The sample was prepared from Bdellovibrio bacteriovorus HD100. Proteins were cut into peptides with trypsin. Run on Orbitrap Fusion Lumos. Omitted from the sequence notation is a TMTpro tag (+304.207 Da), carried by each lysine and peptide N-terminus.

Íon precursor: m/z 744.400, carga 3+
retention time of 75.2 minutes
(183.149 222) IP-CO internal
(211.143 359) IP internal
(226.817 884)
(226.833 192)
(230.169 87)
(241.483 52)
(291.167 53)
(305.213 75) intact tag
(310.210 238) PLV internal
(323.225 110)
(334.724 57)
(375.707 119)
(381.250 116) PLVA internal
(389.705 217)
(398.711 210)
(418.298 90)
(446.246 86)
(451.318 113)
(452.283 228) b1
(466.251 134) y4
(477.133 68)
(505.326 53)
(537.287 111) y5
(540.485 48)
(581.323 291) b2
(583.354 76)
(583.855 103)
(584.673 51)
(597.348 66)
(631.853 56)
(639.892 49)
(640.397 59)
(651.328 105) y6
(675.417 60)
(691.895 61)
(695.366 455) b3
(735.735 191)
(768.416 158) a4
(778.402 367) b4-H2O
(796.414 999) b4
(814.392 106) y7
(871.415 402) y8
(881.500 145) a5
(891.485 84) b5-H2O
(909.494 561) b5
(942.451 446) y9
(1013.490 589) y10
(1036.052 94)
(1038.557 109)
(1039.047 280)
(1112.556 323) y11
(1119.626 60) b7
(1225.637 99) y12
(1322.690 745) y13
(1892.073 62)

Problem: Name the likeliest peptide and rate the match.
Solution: FENTIPLVAAGYNAGPHR (prob. 0.99)

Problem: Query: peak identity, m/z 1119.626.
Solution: m/z 1119.626 is assigned as b7, that is, the first 7 residues (FENTIPL), charge 1+.